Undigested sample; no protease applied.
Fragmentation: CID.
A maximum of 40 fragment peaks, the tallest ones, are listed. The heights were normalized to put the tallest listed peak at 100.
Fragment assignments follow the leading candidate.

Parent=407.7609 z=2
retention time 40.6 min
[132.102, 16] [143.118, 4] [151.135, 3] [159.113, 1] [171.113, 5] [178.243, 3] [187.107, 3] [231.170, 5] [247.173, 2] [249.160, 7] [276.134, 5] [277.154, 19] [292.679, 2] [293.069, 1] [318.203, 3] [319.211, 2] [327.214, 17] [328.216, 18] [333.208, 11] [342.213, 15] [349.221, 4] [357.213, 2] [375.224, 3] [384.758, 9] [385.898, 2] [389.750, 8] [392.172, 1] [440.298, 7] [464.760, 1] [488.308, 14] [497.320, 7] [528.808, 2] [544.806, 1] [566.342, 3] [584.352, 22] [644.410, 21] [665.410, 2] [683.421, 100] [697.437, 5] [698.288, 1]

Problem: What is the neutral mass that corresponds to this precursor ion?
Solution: From (m/z − 1.00728) × 2 we get 813.507 Da.

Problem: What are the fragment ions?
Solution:
m/z 132.102: y1
m/z 143.118: a2
m/z 159.113: internal-SV-CO
m/z 171.113: b2
m/z 187.107: internal-SV
m/z 231.170: y2
m/z 292.679: b6^2+
m/z 318.203: y3
m/z 327.214: b3
m/z 333.208: b7-H2O^2+
m/z 342.213: b7^2+
m/z 357.213: y4-H2O
m/z 375.224: y4
m/z 440.298: b4
m/z 488.308: y5
m/z 497.320: b5
m/z 566.342: b6-H2O
m/z 584.352: b6
m/z 644.410: y6
m/z 665.410: b7-H2O
m/z 683.421: b7

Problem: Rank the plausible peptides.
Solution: AVRIGSVL, probability 0.99

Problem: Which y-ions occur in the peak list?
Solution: y1, y2, y3, y4, y5 and y6.